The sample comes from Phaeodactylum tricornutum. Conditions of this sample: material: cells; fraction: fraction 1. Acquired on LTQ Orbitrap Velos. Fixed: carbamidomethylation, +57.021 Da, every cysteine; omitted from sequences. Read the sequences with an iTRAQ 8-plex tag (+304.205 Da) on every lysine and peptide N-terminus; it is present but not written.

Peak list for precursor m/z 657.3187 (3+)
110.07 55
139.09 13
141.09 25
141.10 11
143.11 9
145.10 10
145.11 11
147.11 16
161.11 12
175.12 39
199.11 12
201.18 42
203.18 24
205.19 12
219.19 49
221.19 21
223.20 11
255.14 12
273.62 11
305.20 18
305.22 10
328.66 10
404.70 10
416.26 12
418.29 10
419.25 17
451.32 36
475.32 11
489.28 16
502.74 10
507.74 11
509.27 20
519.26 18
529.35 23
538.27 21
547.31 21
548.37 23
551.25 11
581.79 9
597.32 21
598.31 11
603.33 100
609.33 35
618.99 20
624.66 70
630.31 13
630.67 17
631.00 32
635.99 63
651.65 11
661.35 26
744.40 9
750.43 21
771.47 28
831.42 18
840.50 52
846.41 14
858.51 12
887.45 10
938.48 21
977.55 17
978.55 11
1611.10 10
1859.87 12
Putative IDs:
1. NQNM(ox)SHS(ph)LELQLR - 95%
Elemental formula: C71[13C]7H133N25[15N]O29PS
Error: -2.7 ppm
Bonds covered: 10 of 12
Precursor neutral mass: 1968.934 Da
Labelled peaks: 110.07 imm. H, 175.12 y1, 305.22 tag ion, 416.26 y3, 419.25 b1, 489.28 y8-98(2+), 507.74 b6-18(2+), 529.35 y4, 538.27 y8(2+), 547.31 b2, 551.25 b7-98(2+), 581.79 y9(2+), 624.66 prec-98(3+), 635.99 prec-64(3+), 651.65 prec-17(3+), 661.35 b3, 744.40 b4-64, 771.47 y6, 831.42 b5-64, 840.50 y7-98, 938.48 y7, 977.55 y8-98, 978.55 y8-98 M+1